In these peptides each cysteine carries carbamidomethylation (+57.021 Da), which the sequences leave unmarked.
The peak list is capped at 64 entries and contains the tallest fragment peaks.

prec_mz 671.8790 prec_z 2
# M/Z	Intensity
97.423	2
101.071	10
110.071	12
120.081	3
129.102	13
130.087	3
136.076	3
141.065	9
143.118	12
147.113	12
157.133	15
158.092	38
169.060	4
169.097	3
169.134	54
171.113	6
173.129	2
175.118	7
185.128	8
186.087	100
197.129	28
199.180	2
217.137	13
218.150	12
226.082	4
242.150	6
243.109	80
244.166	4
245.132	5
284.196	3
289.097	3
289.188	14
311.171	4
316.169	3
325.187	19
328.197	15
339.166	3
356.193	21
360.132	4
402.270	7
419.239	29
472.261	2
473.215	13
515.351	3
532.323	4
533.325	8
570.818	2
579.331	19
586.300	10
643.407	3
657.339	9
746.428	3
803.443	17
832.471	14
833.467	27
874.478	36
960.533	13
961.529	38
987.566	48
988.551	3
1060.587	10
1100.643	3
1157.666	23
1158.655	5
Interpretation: NAGILACQILAAK - very high
Chemical formula: C58H103N17O17S; Monoisotopic mass: 1341.7439 Da; Intensity explained: 62%; Bonds covered: 11 of 12; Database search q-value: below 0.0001; Source protein: N5-carboxyaminoimidazole ribonucleotide mutase (purE1, A0A060HNC4); Residues: 122-134; Residues whose order the peaks leave open: N1-A2
Peak labels: 101.071 Q immonium, 129.102 y1-H2O, 130.087 y1-NH3, 143.118 int. GI-CO, 147.113 y1, 157.133 int. LA-CO, 158.092 a2, 169.060 b2-NH3, 171.113 int. GI, 185.128 int. LA, 186.087 b2, 218.150 y2, 226.082 b3-NH3, 242.150 int. QI, 243.109 b3, 284.196 int. GIL, 289.097 int. CQ, 289.188 y3, 328.197 a4, 339.166 b4-NH3, 356.193 b4, 360.132 int. ACQ, 402.270 y4, 473.215 int. LACQ, 515.351 y5, 570.818 y11-NH3++, 579.331 y11++, 643.407 y6, 803.443 y7, 874.478 y8, 987.566 y9, 1100.643 y10, 1157.666 y11

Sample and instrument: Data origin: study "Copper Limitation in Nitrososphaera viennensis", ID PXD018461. The sample was sourced from Nitrososphaera viennensis EN76. Proteins were subjected to digestion with trypsin. What were the spectra measured on? Q Exactive Plus. Fragment m/z values are singly charged equivalents where a charge could be assigned, and as recorded otherwise.